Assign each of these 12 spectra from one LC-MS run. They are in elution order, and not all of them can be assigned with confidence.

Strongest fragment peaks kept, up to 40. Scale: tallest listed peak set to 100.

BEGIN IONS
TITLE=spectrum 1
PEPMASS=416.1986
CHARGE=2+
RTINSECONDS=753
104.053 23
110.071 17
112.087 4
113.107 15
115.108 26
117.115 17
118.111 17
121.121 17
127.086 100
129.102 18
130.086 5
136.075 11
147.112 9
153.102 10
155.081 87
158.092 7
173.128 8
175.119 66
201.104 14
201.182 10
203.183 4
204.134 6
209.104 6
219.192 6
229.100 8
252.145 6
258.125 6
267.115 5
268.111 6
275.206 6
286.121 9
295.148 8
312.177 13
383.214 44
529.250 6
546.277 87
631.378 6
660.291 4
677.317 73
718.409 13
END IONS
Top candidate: GPMYAHR (confidence 0.85)
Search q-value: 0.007
Marked peaks:
175.119	y1+ +R
312.177	y2+ +H
383.214	y3+ +A
546.277	y4+ +Y
677.317	y5+ +M
155.081	b2+ +GP
286.121	b3+ +M
158.092	y1-NH3+
295.148	y2-NH3+
529.250	y4-NH3+
660.291	y5-NH3+
268.111	b3-H2O+
127.086	a2+
258.125	a3+
201.104	internal PM-CO
209.104	internal AH
229.100	internal PM
104.053	immonium M
110.071	immonium H
112.087	immonium R-NH3
136.075	immonium Y

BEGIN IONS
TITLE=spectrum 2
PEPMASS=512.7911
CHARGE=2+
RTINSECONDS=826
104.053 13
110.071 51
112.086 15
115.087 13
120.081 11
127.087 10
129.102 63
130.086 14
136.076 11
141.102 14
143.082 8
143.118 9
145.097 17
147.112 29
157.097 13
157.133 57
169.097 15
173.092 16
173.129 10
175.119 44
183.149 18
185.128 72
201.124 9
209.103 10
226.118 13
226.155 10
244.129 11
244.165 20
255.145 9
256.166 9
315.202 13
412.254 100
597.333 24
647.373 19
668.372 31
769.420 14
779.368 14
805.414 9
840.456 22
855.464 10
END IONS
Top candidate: no reliable match

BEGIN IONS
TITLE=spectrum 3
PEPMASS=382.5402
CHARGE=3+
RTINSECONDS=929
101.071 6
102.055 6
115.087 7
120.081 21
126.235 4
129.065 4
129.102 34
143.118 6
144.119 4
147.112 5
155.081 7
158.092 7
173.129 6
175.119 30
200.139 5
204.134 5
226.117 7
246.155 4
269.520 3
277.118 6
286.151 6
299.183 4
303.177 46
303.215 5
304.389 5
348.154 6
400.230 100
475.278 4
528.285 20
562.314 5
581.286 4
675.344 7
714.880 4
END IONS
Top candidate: AKFEAAGAPGAR (confidence 0.95)
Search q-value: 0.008
Marked peaks:
175.119	y1+ +R
246.155	y2+ +A
303.177	y3+ +G
400.230	y4+ +P
528.285	y6+ +GA
200.139	b2+ +AK
675.344	b7+
158.092	y1-NH3+
286.151	y3-NH3+
101.071	internal AG-CO
129.065	internal AG
155.081	internal PG
226.117	internal GAP
277.118	internal FE
348.154	internal FEA
102.055	immonium E
120.081	immonium F

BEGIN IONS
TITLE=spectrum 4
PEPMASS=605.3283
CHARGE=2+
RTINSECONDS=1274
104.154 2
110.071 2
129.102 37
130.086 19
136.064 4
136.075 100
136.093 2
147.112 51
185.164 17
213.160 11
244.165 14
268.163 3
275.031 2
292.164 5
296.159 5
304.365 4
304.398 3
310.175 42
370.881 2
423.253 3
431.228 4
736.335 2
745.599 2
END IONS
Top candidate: unidentified

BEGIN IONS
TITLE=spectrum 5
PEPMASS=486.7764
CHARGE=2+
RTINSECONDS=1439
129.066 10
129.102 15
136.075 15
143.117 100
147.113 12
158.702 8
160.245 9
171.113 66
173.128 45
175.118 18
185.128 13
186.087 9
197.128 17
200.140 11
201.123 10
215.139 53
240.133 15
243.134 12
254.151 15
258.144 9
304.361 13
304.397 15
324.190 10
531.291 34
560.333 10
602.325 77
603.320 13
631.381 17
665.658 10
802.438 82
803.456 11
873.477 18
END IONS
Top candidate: no confident match

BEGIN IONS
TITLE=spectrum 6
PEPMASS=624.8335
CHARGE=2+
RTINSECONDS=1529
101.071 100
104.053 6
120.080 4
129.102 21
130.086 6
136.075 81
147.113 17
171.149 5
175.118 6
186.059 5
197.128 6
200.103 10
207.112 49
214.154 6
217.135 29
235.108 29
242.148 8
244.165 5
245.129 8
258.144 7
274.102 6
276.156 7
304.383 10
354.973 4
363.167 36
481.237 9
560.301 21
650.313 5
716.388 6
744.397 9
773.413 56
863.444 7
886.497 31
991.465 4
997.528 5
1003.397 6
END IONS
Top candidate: YAQLGGVGNIEK (confidence 0.98)
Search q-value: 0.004
Marked peaks:
147.113	y1+ +K
276.156	y2+ +E
560.301	y5+ +GNI
716.388	y7+ +GV
773.413	y8+ +G
886.497	y9+ +L
235.108	b2+ +YA
363.167	b3+ +Q
129.102	y1-H2O+
130.086	y1-NH3+
258.144	y2-H2O+
997.528	y10-NH3+
207.112	a2+
200.103	internal AQ
214.154	internal QL-CO
242.148	internal QL
101.071	immonium Q
136.075	immonium Y

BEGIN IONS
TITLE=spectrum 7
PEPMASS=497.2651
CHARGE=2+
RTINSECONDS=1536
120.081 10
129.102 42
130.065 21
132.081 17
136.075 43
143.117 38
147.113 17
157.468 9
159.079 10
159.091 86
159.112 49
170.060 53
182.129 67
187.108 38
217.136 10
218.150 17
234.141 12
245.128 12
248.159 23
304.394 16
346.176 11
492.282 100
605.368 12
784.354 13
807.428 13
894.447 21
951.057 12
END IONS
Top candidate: VSSDIPFTK (confidence 0.95)
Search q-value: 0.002
Marked peaks:
147.113	y1+ +K
248.159	y2+ +T
492.282	y4+ +PF
605.368	y5+ +I
807.428	y7+ +SD
894.447	y8+ +S
187.108	b2+ +VS
129.102	y1-H2O+
159.112	a2+
346.176	internal PFT
120.081	immonium F

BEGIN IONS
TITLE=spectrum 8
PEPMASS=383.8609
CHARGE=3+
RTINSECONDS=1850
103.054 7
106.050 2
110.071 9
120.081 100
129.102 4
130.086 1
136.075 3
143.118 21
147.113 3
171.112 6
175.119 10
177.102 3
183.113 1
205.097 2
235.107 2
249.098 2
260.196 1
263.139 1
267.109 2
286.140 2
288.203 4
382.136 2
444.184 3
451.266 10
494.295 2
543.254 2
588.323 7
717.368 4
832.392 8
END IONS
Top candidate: DLGFEGEARR (confidence 0.45)
Marked peaks:
175.119	y1+ +R
588.323	y5+
717.368	y6+ +E
286.140	b3+ +DLG
143.118	internal LG-CO
171.112	internal LG
177.102	internal GF-CO
205.097	internal GF
120.081	immonium F

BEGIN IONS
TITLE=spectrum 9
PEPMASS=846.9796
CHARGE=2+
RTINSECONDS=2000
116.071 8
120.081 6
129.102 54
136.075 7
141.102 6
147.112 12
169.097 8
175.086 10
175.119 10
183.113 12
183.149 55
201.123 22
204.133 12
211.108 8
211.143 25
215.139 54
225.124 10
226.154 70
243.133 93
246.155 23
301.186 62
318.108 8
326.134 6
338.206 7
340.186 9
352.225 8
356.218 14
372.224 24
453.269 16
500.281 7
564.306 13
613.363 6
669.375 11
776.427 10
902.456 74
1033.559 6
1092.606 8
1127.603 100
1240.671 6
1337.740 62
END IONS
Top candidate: EIIPIPKPSTEIEAR (confidence 0.50) or EIIPIPKPSTELEAR (confidence 0.50)
Marked peaks (top candidate):
175.119	y1+ +R
246.155	y2+ +A
902.456	y8+
1127.603	y10+ +PK
564.306	y10++
1337.740	y12+ +PI
669.375	y12++
243.133	b2+ +EI
356.218	b3+ +I
453.269	b4+ +P
225.124	b2-H2O+
338.206	b3-H2O+
215.139	a2+
183.149	internal IP-CO
211.143	internal IP
226.154	internal PK

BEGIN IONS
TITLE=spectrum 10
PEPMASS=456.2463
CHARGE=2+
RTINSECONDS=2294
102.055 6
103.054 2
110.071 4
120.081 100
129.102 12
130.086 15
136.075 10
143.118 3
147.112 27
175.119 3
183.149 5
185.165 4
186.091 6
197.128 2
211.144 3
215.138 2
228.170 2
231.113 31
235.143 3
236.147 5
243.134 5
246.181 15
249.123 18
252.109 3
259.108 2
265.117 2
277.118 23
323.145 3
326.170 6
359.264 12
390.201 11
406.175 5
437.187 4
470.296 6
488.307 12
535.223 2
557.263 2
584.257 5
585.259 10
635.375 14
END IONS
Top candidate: EFFELVK (confidence 0.95)
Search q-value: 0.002
Marked peaks:
147.112	y1+ +K
246.181	y2+ +V
359.264	y3+ +L
488.307	y4+ +E
635.375	y5+ +F
277.118	b2+ +EF
129.102	y1-H2O+
130.086	y1-NH3+
228.170	y2-H2O+
470.296	y4-H2O+
236.147	y4-NH3++
259.108	b2-H2O+
406.175	b3-H2O+
535.223	b4-H2O+
102.055	a1+
249.123	a2+
215.138	internal EL-CO
243.134	internal EL
390.201	internal FEL
120.081	immonium F

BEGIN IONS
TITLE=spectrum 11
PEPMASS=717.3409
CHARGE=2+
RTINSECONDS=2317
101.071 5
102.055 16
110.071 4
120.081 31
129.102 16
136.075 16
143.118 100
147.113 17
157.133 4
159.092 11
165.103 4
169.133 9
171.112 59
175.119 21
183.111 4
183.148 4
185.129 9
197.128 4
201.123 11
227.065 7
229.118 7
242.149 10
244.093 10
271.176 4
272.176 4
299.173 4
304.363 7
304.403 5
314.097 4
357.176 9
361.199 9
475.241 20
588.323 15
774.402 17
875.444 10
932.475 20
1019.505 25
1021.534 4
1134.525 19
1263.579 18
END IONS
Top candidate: unidentified

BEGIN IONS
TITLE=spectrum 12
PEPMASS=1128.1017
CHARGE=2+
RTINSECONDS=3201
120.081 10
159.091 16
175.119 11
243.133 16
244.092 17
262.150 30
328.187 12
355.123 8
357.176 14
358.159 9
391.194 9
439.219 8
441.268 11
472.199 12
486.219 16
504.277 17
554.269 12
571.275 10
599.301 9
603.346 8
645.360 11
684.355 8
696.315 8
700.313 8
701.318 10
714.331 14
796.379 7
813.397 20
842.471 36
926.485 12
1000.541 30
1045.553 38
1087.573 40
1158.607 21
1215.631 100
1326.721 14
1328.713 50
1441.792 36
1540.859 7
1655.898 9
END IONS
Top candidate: unknown

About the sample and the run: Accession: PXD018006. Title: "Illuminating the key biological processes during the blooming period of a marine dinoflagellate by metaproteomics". The sample comes from Prorocentrum donghaiense. The sample: material: cells (field phytoplankton); setting: coastal sea, dinoflagellate bloom area; extract: tryptic peptides, high-pH reversed-phase fraction. Digestion protease: trypsin. The fragmentation method was HCD, and the measurements were made on Q Exactive HF.